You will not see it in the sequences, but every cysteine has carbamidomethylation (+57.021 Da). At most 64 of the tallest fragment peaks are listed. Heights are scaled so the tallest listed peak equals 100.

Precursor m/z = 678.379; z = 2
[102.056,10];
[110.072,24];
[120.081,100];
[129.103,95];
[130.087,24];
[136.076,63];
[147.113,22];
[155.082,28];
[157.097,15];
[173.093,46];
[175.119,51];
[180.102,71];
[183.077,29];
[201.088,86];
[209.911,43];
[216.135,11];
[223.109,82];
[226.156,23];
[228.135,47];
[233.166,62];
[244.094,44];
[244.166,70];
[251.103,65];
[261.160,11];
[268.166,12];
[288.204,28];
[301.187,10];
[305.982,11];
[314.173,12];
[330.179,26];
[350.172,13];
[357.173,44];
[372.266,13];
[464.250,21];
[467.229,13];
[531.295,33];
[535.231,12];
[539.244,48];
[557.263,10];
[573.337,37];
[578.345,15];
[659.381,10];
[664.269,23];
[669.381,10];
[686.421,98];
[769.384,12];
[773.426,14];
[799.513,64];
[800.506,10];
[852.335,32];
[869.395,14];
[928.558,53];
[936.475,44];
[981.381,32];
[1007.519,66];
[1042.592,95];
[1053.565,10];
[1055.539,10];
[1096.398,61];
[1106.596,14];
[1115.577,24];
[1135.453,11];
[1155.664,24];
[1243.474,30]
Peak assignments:
147.113 y1 +K
244.166 y2 +P
372.266 y3 +K
573.337 y5 +NS
686.421 y6 +I
799.513 y7 +I
928.558 y8 +E
1042.592 y9 +N
1155.664 y10 +I
578.345 y10++
201.088 b2 +EA
314.173 b3 +I
557.263 b5 +NE
129.103 y1-H2O
130.087 y1-NH3
226.156 y2-H2O
183.077 b2-H2O
539.244 b5-H2O
102.056 a1
173.093 a2
669.381 precursor-H2O++
330.179 int NSK
Matches:
  EAINEIINSKPK [99%]
Modified residues: none
Cleavages seen: 9 of 11
Source protein: Lipid kinase (CD630_20600, Q188C7)
Protein's organism: Clostridioides difficile
Precursor neutral mass: 1354.743 Da
Order not fixed by the main ion series: E1-A2, N8-S9
Another precursor seems to contribute: SYVAGTNSIYGPK/2 at m/z 678.84, with b2 251.103, y3 301.187, b3 350.172, y4 464.250, y9 936.475, y10 1007.519

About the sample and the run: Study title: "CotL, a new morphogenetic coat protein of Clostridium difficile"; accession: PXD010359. Taxonomy: Clostridioides difficile 630. Experimental condition: strain: 630; material: spores; extract: total spore proteins, urea 8 M. Digest: trypsin. Fragmentation was carried out by HCD, with Q Exactive HF as the instrument.